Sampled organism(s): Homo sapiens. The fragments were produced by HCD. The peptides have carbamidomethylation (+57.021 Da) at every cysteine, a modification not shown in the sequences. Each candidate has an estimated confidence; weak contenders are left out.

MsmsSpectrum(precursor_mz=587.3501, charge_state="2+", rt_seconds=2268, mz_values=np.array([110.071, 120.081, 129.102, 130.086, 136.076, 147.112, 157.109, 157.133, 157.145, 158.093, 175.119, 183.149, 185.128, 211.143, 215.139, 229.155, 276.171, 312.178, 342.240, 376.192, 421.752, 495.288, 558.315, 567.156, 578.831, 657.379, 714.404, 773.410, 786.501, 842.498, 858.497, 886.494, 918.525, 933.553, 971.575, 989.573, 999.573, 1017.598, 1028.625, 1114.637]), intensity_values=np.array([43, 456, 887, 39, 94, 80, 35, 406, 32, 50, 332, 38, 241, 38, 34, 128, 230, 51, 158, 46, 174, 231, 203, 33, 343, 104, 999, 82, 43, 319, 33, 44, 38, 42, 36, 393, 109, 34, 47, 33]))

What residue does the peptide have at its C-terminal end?
R, that is, arginine.

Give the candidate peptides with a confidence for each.
AIFKGVFVHR
Confidence: confident
Competing matches: n/a

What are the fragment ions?
H immonium (110.07); F immonium (120.08); y1-H2O (157.11); a2 (157.13); y1-NH3 (158.09); y1 (175.12); b2 (185.13); int FK (276.17); y2 (312.18); y7²⁺ (421.75); y8²⁺ (495.29); y4 (558.32); precursor-NH3²⁺ (578.83); y5 (657.38); y6 (714.40); y7 (842.50); y8 (989.57); b9 (999.57)

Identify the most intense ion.
The peak at m/z 714.404 is the ion y6, which here means the last 6 residues (GVFVHR), charge 1+.

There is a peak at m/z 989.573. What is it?
The signal at m/z 989.573 corresponds to y8, namely the last 8 residues (FKGVFVHR), charge 1+.

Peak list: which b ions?
b2 and b9.

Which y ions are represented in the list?
y1, y2, y4, y5, y6, y7 and y8.